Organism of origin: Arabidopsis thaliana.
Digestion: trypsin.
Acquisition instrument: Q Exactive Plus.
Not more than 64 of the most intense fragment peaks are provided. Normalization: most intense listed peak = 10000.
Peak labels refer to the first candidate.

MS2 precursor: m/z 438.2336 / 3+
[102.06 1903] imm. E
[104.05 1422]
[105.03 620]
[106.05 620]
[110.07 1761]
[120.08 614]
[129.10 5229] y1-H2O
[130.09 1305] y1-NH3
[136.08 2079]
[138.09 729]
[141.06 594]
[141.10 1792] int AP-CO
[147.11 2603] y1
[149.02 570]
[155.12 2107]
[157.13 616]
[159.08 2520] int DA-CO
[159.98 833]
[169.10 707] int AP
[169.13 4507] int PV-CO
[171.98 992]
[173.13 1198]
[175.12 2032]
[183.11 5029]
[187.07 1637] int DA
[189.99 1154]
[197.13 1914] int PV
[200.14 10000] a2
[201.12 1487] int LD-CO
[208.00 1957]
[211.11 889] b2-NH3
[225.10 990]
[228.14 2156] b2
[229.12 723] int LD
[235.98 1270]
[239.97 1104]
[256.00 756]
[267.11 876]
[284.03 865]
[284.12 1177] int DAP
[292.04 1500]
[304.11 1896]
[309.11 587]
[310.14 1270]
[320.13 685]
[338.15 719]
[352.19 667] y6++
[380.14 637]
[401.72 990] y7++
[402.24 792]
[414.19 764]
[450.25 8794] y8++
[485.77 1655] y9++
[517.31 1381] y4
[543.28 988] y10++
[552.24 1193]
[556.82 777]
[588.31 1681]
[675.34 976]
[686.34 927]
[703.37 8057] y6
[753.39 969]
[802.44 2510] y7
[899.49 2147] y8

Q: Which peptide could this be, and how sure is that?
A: NLDAPVGENQKK
Confidence: high, 99%
Other candidates: nothing close